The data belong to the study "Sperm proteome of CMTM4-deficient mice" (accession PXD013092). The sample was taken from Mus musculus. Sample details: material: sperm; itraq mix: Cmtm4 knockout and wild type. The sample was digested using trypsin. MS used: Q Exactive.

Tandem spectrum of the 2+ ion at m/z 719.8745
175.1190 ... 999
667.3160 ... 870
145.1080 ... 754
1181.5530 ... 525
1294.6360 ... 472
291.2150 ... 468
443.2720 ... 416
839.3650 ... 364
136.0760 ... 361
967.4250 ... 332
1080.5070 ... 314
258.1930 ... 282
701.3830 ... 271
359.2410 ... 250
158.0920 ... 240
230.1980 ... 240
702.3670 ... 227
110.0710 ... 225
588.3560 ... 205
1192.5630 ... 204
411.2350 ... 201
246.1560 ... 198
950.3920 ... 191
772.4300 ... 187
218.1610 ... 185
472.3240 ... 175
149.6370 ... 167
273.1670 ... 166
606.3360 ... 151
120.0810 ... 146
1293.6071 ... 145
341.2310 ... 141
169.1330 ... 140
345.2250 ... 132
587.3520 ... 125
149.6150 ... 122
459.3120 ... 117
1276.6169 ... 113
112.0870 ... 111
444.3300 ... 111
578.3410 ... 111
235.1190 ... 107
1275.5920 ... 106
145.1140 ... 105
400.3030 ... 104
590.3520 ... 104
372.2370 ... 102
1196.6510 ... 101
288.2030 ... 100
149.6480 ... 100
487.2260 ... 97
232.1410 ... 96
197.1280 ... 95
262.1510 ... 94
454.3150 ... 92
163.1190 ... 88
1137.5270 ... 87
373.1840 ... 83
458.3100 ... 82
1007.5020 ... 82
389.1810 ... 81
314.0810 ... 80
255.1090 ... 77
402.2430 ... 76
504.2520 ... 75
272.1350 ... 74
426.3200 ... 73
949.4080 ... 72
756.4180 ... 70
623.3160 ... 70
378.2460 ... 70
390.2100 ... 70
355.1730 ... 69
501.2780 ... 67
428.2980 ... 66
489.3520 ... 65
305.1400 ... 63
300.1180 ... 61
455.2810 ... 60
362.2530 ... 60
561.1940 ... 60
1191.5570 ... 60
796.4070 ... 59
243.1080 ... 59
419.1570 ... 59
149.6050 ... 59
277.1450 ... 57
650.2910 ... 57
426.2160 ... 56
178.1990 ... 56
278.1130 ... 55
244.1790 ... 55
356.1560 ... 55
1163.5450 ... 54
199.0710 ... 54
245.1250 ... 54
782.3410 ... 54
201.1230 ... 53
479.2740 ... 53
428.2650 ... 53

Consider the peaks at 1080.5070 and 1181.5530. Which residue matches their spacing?
The distance between the peaks is 101.0460, which fits the residue mass of threonine (T), 101.0477.

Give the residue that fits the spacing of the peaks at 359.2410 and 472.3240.
Gap: 113.0830 | Match: leucine or isoleucine (L/I) | Residue mass: 113.0841

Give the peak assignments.
y1 +R (175.1190); y2 +S (262.1510); y3 +Q (390.2100); y4 +N (504.2520); y5 +Y (667.3160); y6 +D (782.3410); y7 +G (839.3650); y8 +Q (967.4250); y9 +L (1080.5070); y10 +T (1181.5530); b1 +(itraq4)-L (258.1930); b2 +T (359.2410); b3 +L (472.3240); b6 +QGD (772.4300); y1-NH3 (158.0920); y2-NH3 (245.1250); y3-NH3 (373.1840); y4-NH3 (487.2260); y5-NH3 (650.2910); y8-H2O (949.4080); y8-NH3 (950.3920); y10-H2O (1163.5450); b2-H2O (341.2310); b3-H2O (454.3150); a1 (230.1980); a3 (444.3300); int(NQ) (243.1080); int(YN) (278.1130); immonium R-NH3 (112.0870); immonium Y (136.0760); tag ion (145.1080)

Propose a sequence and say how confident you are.
(itraq4)-LTLQGDYNQSR (99%)

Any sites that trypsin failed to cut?
No missed cleavages.

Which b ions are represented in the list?
b1, b2, b3 and b6.

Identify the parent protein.
Mitotic spindle assembly checkpoint protein MAD1 (Mad1l1, Q9WTX8), residues 529 to 539.